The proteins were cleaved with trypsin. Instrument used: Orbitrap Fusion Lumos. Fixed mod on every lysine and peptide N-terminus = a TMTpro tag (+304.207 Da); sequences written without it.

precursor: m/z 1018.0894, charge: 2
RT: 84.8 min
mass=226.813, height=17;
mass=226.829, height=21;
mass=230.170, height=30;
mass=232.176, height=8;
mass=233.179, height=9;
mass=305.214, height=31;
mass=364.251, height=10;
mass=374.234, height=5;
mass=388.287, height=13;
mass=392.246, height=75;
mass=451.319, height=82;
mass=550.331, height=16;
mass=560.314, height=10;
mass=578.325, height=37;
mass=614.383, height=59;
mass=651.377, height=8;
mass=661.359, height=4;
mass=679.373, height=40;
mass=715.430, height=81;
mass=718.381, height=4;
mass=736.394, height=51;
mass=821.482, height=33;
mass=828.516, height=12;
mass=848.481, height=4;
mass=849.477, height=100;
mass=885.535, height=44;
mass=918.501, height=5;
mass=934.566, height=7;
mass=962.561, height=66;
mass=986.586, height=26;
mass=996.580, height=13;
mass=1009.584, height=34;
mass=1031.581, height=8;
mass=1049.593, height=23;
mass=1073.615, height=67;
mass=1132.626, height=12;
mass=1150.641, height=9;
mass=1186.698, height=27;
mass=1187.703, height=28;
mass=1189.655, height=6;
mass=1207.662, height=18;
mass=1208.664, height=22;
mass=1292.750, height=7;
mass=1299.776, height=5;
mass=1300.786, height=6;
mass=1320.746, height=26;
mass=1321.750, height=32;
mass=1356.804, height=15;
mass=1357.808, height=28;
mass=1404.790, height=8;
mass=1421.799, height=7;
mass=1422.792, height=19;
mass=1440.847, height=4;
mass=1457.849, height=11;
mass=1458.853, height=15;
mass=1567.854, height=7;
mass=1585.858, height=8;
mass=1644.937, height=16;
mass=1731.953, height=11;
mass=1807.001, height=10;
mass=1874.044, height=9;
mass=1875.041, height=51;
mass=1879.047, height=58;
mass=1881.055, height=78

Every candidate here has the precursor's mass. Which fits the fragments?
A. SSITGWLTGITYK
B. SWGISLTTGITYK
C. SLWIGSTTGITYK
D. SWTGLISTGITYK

Answer: D, SWTGLISTGITYK. Matches among the b and y ions: 13 for A, 14 for B, 12 for C and 22 for D.

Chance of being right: 99%
Interpreted peaks:
849.477  b5
451.319  y1
715.430  y3
392.246  b1
1073.615  y7
962.561  b6
614.383  y2
736.394  b4
885.535  y5
679.373  b3
578.325  b2
1009.584  precursor-NH3++
821.482  a5
1321.750  b10 iso1
305.214  tag ion
1187.703  y8 iso1
1186.698  y8
1320.746  b10
986.586  y6
1049.593  b7
1208.664  b9 iso1
1207.662  b9
550.331  a2
1458.853  y11 iso1
1356.804  y10
828.516  y4
1132.626  b8-H2O
1457.849  y11
560.314  b2-H2O
364.251  a1
1150.641  b8
1031.581  b7-H2O
651.377  a3
1292.750  a10
1421.799  b11
934.566  a6
1189.655  b9-H2O
1300.786  y9 iso1
1299.776  y9
718.381  b4-H2O
661.359  b3-H2O